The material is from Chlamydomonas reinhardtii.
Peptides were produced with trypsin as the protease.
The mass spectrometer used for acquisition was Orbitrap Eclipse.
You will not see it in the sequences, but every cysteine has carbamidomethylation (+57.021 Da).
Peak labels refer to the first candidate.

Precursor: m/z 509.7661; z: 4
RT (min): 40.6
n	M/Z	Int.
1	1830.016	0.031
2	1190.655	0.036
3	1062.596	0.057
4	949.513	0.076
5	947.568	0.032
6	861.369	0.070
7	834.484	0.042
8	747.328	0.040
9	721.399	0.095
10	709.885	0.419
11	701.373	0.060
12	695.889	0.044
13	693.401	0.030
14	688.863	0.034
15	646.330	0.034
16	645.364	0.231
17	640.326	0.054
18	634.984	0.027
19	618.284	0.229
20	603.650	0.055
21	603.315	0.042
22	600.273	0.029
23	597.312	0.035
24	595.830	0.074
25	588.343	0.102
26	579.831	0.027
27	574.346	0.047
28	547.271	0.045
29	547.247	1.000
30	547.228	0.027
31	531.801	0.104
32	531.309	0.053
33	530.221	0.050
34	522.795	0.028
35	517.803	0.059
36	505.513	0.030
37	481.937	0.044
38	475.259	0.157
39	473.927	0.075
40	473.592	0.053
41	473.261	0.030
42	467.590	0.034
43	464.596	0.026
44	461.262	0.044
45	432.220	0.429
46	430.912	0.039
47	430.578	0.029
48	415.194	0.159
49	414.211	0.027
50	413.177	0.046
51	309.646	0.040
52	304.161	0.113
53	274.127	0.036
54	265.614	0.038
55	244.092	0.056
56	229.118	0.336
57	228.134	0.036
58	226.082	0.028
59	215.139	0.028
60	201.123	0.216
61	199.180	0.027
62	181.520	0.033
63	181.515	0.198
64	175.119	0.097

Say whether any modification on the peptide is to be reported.
The answer is no.

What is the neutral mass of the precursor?
The value is 2035.035 Da, the product of (m/z − 1.00728) and 4.

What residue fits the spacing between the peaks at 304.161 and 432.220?
Observed 128.059, residue mass 128.059, matched to glutamine (Q).

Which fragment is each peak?
y1 +R 175.119
y2 +E 304.161
y3 +Q 432.220
y4 +D 547.247
y4²⁺ 274.127
y5 +A 618.284
y5²⁺ 309.646
y6 +E 747.328
y7 +N 861.369
y15³⁺ 603.315
y16³⁺ +E 646.330
b2 +VE 229.118
b8 949.513
b8²⁺ 475.259
b9 +I 1062.596
b9²⁺ 531.801
b10²⁺ +I 588.343
b11²⁺ +N 645.364
b11³⁺ 430.578
b12²⁺ +E 709.885
b12³⁺ 473.592
y3-H2O 414.211
y3-NH3 415.194
y4-NH3 530.221
y4-NH3²⁺ 265.614
y5-H2O 600.273
b9-H2O²⁺ 522.795
b10-NH3²⁺ 579.831
b12-NH3²⁺ 701.373
a2 201.123
prec-NH3⁴⁺ 505.513
internal NE-H2O 226.082
internal LN 228.134
internal NE 244.092
b11³⁺ isotope 430.912
b12³⁺ isotope 473.927
y15³⁺ isotope 603.650

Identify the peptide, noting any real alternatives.
VEIDKLNHIINEADQER
Chance of being right: 99%